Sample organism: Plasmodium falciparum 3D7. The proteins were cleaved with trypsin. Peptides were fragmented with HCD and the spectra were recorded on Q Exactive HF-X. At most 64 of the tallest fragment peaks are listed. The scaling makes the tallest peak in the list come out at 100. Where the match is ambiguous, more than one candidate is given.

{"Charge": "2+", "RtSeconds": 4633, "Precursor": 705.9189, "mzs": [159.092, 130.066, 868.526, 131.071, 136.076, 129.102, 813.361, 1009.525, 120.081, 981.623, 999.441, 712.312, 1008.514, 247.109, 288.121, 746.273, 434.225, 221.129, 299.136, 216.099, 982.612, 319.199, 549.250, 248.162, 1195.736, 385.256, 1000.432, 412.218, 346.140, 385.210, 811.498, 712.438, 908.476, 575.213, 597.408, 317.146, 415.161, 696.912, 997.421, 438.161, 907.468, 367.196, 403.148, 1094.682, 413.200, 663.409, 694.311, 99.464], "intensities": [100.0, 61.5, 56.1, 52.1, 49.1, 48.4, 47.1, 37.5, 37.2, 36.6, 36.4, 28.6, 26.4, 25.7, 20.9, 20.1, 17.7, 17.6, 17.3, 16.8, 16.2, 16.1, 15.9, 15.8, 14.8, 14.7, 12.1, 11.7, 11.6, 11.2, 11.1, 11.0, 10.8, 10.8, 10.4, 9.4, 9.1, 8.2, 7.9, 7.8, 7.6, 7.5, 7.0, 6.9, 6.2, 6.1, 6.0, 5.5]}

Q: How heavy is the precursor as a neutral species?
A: M = (m/z − 1.00728) × 2 = 1409.823 Da.

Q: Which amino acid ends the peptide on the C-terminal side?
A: R, arginine.

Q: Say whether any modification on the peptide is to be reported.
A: The answer is no.

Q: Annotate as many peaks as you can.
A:
216.099 → b2
299.136 → b3-H2O
317.146 → b3
385.210 → int(IGVD)
385.256 → y3
412.218 → b4-H2O
413.200 → b4-NH3
597.408 → y5
696.912 → parent-H2O^2+
712.438 → y6
811.498 → y7
868.526 → y8
981.623 → y9
1094.682 → y10
1195.736 → y11

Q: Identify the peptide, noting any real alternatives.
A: QSTIIGVDLVPIR (99%)

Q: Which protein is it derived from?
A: Putative rRNA methyltransferase (PF3D7_1354300, Q8IDF8), residues 69 to 81.

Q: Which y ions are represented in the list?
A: y3, y5, y6, y7, y8, y9, y10 and y11.

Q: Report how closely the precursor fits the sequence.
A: Expected m/z 705.9194; deviation -0.7 ppm.

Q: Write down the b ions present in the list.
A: b2 and b3.